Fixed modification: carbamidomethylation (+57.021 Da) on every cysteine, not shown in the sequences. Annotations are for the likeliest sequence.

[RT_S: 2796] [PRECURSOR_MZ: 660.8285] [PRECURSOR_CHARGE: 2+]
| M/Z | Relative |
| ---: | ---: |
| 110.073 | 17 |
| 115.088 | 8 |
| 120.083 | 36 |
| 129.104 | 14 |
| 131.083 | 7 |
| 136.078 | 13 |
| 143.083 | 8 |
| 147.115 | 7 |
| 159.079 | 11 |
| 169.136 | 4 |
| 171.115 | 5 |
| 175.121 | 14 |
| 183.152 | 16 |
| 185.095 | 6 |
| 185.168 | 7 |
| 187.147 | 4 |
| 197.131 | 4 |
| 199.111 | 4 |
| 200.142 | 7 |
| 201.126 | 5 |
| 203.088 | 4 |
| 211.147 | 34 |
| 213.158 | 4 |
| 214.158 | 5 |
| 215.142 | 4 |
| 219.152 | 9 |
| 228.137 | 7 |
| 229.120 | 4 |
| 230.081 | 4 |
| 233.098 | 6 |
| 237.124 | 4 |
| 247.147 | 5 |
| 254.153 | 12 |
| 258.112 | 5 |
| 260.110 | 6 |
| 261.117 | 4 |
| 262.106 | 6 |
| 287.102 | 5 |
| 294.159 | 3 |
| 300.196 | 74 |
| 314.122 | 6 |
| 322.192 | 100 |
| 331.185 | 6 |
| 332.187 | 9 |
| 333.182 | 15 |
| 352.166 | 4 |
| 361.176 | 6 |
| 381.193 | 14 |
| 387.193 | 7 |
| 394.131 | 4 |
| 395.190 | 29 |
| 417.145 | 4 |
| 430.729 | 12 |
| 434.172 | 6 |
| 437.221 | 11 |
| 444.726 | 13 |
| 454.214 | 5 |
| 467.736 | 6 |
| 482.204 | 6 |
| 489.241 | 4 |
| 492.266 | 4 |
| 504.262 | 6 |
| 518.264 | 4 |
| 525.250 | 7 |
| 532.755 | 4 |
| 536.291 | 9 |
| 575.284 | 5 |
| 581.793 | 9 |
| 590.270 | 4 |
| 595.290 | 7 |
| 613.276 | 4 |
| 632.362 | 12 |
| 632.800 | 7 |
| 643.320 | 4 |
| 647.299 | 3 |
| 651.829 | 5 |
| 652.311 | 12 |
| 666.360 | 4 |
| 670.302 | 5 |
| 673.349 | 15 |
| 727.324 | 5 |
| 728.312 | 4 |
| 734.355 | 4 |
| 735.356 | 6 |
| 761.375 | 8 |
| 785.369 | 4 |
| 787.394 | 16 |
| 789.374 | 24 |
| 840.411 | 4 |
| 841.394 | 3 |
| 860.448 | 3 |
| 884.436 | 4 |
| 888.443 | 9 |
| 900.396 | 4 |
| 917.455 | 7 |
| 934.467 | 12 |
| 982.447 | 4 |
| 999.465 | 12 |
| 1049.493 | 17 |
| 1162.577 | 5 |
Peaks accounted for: 110.073 imm. H; 120.083 imm. F; 131.083 a2; 159.079 b2; 175.121 y1; 254.153 b3-H2O; 322.192 y2; 352.166 int(HVD); 387.193 b4; 437.221 y3; 467.736 y7^2+; 525.250 y8^2+; 536.291 y4; 581.793 y9^2+; 651.829 precursor-H2O^2+; 652.311 precursor-NH3^2+; 673.349 y5; 785.369 b7; 787.394 y6; 884.436 b8; 934.467 y7; 982.447 b9-NH3; 999.465 b9; 1049.493 y8; 1162.577 y9
Sequence: GTLDFNHVDFR
Conf.: 0.99
Modifications: none
Molecular formula: C59H85N17O18
Bonds covered: 9 of 10
Observed mass: 1319.642 Da

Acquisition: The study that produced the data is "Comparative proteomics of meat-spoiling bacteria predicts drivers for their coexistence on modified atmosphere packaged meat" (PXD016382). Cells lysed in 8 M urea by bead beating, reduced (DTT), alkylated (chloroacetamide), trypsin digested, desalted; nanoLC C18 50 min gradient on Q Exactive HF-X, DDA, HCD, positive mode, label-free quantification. Experimental condition: material: bacterial cells; medium: meat simulation medium; time: exponential growth phase. Digestion of the proteins employed trypsin. For these measurements the instrument was Q Exactive HF-X and fragmentation was done by HCD.